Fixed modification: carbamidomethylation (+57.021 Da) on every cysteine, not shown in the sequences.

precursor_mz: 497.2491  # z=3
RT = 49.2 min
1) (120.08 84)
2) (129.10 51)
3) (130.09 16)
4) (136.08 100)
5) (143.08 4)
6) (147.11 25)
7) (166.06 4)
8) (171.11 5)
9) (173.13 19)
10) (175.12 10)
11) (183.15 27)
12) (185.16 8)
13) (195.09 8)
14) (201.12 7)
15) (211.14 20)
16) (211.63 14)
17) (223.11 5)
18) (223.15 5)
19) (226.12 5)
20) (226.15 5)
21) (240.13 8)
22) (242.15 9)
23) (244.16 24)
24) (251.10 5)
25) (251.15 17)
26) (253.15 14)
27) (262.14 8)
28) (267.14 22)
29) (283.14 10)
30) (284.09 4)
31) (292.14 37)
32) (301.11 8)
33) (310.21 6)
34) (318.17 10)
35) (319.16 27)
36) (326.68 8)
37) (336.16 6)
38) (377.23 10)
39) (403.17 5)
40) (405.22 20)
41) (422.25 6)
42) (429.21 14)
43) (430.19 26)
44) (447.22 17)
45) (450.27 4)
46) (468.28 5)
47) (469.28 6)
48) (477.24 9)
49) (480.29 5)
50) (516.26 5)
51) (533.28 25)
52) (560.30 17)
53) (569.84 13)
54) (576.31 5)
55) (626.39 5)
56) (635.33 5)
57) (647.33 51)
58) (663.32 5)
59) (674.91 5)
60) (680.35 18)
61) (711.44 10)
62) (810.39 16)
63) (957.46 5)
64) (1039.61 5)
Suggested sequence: PGHLQFYSLQGDK (high, 99%)
Theoretical neutral mass: 1488.7361 Da | Intensity explained: 71% | Backbone bonds with an ion: 10 of 12 | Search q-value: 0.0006 | Protein: WD repeat-containing protein 75 (Wdr75, Q3U821) | Protein's organism: Mus musculus | Neutral mass: 1488.725 Da | Order not shown by the fragments: P1-H3
Peaks accounted for: imm(F) 120.08; y1-H2O 129.10; y1-NH3 130.09; imm(Y) 136.08; y1 147.11; internal-SL-CO 173.13; internal-GH 195.09; internal-SL 201.12; internal-YS-CO 223.11; internal-HL-CO 223.15; internal-LQ 242.15; internal-YS 251.10; internal-HL 251.15; y2 262.14; b5 2+ 267.14; b3 292.14; internal-QGD 301.11; y3 319.16; a4 377.23; b4 405.22; y4-H2O 429.21; y4-NH3 430.19; y4 447.22; b5-NH3 516.26; b5 533.28; y5 560.30; y6 647.33; b6-NH3 663.32; b6 680.35; y7 810.39; y8 957.46

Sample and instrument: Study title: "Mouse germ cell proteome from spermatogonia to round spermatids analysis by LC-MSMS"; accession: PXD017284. The sample material stems from Mus musculus. Recorded for this sample: material: male germ cells; fraction: fraction 4. For digestion, trypsin was used. Data were collected with HCD fragmentation on Q Exactive HF.